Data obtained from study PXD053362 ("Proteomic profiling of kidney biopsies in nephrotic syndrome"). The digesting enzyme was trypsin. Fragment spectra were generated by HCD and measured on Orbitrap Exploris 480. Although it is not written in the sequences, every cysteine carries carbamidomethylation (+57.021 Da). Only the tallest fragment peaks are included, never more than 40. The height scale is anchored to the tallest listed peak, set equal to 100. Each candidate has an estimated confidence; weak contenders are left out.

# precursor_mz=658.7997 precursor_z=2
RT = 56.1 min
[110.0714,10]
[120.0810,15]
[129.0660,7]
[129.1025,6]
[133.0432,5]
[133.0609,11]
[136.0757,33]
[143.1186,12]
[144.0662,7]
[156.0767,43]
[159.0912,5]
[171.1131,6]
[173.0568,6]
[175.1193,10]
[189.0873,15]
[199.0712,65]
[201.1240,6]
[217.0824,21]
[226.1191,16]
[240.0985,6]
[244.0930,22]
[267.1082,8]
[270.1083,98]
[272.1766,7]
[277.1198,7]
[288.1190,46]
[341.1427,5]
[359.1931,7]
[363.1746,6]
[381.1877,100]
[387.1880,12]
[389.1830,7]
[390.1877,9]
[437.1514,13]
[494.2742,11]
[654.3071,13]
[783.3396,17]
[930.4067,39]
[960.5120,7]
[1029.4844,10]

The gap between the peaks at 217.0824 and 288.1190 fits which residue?
Peak-to-peak difference 71.0366; matches alanine (A), residue mass 71.0371.

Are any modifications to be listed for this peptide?
The answer is no.

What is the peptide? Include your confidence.
  DTAVFECLPQH, probability 99%

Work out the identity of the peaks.
381.1877  y3
270.1083  b3-H2O
199.0712  b2-H2O
288.1190  b3
156.0767  y1
930.4067  y7
217.0824  b2
783.3396  y6
226.1191  int. PQ
189.0873  a2
120.0810  imm. F
654.3071  y5
437.1514  int. FEC
143.1186  int. AV-CO
387.1880  b4
494.2742  y4
110.0714  imm. H
1029.4844  y8
267.1082  y2-NH3
277.1198  int. FE
359.1931  a4
171.1131  int. AV
133.0432  imm. C(cam)

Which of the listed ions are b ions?
b2, b3 and b4.

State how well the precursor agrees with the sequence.
The computed m/z is 658.8006; the error is therefore -1.4 ppm.